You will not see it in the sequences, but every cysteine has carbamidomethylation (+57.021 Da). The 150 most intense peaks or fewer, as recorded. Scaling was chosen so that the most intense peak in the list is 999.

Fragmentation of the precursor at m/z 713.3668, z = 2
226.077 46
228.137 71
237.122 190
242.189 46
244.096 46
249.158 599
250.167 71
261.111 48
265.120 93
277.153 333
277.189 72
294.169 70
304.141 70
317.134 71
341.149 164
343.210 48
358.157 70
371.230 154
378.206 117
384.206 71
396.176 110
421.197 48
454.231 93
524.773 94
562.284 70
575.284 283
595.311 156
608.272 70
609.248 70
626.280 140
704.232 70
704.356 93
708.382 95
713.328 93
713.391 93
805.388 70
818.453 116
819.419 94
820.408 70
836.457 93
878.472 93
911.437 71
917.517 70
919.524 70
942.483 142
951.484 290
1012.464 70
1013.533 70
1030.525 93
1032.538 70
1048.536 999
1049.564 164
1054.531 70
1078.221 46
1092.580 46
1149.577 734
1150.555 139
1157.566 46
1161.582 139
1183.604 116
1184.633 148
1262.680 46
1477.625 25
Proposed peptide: YITPDQLGDLYK [99%]
Modified residues: none; Elemental formula: C66H100N14O21; Theoretical neutral mass: 1424.7187 Da; Share of listed intensity explained: 57%; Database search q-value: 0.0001
Fragment annotation:
y9: 1048.536
y10: 1149.577
a2: 249.158
b2: 277.153
y8: 951.484
y10²⁺: 575.284
PDQ internal: 341.149
y5: 595.311
PDQLGD internal: 626.280
b3: 378.206
y7-H2O: 818.453
y6: 708.382
y9²⁺: 524.773
y7-NH3: 819.419
PDQL internal: 454.231
parent-H2O²⁺: 704.356
y7: 836.457
y9-H2O: 1030.525
DQ internal: 244.096
y11: 1262.680

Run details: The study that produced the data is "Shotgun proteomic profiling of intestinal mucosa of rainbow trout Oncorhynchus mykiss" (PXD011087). In terms of species, the sample is from Oncorhynchus mykiss. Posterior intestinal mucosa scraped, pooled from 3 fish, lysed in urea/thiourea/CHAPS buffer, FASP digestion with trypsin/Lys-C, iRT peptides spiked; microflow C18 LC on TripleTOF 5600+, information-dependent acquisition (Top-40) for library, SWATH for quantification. The peptides come from proteins digested with trypsin. The spectra were recorded on TripleTOF 5600.